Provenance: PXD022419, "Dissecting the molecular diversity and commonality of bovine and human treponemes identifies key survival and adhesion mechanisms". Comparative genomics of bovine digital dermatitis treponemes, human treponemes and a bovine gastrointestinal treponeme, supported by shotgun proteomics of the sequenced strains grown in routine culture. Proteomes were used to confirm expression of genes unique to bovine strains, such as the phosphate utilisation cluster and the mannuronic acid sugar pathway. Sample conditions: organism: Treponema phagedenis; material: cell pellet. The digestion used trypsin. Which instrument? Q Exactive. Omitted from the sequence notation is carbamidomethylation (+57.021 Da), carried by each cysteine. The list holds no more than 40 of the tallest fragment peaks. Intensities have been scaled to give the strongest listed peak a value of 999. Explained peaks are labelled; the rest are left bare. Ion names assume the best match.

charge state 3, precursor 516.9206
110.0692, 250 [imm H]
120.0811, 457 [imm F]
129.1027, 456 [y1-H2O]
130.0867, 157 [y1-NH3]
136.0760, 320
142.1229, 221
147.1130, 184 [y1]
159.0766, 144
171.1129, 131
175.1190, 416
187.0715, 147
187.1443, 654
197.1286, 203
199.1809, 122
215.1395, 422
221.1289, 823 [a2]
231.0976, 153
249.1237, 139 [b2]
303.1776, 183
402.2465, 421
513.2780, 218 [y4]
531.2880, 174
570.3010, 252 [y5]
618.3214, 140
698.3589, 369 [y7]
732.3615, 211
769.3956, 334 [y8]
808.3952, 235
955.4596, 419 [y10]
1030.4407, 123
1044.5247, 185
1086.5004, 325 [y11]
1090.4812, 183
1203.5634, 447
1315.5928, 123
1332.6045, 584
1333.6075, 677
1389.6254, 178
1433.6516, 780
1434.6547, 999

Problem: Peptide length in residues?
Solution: 15 residues.

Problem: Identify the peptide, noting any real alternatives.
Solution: TFTLMGEAGAGQHTK
Posterior probability: 0.99

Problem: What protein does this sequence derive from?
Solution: NAD(P)-dependent oxidoreductase (ykwC, A0A0B7GUF0, Treponema phagedenis), residues 161 to 175.

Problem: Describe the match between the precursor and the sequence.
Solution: A theoretical m/z of 516.9207 puts the error at -0.2 ppm.

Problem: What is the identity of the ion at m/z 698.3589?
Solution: The signal at m/z 698.3589 corresponds to y7, namely the last 7 residues (GAGQHTK), charge 1+.

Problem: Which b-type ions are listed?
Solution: b2.